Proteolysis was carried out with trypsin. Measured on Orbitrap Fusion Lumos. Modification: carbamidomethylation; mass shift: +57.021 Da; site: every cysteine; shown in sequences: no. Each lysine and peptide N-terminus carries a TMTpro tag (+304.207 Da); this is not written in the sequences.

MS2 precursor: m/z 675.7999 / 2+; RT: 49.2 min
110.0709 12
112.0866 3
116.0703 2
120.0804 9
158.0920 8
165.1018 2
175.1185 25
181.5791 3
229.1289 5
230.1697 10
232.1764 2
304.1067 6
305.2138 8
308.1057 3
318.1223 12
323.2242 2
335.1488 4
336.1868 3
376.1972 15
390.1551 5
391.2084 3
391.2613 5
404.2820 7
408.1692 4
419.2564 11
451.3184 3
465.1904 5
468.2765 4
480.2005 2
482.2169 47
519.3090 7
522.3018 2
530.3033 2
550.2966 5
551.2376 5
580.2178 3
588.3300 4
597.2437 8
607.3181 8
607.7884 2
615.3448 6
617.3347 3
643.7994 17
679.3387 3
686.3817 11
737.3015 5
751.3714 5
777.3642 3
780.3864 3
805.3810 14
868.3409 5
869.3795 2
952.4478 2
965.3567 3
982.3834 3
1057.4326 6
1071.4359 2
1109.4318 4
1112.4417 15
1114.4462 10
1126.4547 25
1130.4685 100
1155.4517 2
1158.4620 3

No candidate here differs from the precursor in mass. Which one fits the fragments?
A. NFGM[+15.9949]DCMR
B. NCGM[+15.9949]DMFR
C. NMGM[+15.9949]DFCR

Result: C, NMGM[+15.9949]DFCR.

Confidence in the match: 0.99
Ions assigned: R-NH3 immonium 112.09 | F immonium 120.08 | y1-NH3 158.09 | y1 175.12 | cleaved tag 305.21 | y2-NH3 318.12 | y2 335.15 | a1 391.26 | b1 419.26 | y3-NH3 465.19 | y3 482.22 | a2 522.30 | b2 550.30 | y4-NH3 580.22 | y4 597.24 | b3 607.32 | prec-CH4SO(2+) 643.80 | y6-CH4SO 737.30 | b5-CH4SO 805.38 | y7-CH4SO 868.34 | b5 869.38 | b6-CH4SO 952.45 | b7-H2O 1158.46